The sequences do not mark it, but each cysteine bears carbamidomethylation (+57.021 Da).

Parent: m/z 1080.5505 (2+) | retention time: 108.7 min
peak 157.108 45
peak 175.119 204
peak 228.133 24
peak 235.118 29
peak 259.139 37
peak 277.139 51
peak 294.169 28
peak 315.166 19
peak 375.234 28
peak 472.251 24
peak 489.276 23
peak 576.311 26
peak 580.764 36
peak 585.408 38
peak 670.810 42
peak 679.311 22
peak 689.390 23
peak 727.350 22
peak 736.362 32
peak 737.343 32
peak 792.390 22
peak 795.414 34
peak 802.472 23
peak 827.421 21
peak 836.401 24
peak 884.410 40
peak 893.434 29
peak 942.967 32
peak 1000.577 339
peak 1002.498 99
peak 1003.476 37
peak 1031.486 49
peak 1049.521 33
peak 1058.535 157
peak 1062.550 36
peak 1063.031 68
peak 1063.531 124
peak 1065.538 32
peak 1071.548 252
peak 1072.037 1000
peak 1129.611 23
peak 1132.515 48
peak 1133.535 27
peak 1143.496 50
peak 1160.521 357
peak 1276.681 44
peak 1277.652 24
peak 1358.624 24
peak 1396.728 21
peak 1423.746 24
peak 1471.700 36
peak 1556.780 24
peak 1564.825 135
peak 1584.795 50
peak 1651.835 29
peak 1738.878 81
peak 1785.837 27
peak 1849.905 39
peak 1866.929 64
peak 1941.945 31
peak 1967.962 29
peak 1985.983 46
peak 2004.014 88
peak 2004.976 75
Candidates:
- RHQSGGNFFEPTLLSNVTR (99%)
PTMs: none; Elemental formula: C94H146N30O29; Monoisotopic mass: 2159.0872 Da; Error: -0.3 ppm; Matched intensity: 78%; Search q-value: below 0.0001; Source protein: Succinate-semialdehyde dehydrogenase, mitochondrial (Aldh5a1, Q8BWF0); Taxon: Mus musculus; Neutral mass: 2159.086 Da; Stretches of unproven order: G5-N7, P11-T12
Fragment assignments:
ion	m/z
y1-H2O	157.108
y1	175.119
y2-NH3	259.139
b2-NH3	277.139
b2	294.169
internal LSN	315.166
y3	375.234
y4-NH3	472.251
y4	489.276
y5	576.311
b10(2+)	580.764
b12-H2O(2+)	670.810
y6	689.390
b13-H2O(2+)	727.350
b13(2+)	736.362
b7	737.343
y7	802.472
b15-H2O(2+)	827.421
b15(2+)	836.401
b8	884.410
b16(2+)	893.434
b17(2+)	942.967
y9	1000.577
y18(2+)	1002.498
a9	1003.476
b9	1031.486
parent-H2O(2+)	1071.548
parent-NH3(2+)	1072.037
y10	1129.611
b10-NH3	1143.496
b10	1160.521
y11	1276.681
b12	1358.624
y12	1423.746
b13	1471.700
b14	1584.795
y15	1651.835
y16	1738.878
b16	1785.837
y17-NH3	1849.905
y17	1866.929
b18-H2O	1967.962
b18	1985.983
y18	2004.014

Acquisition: Source species: Mus musculus. The protein sample was treated with trypsin for digestion. For these measurements the instrument was Q Exactive Plus and fragmentation was done by HCD.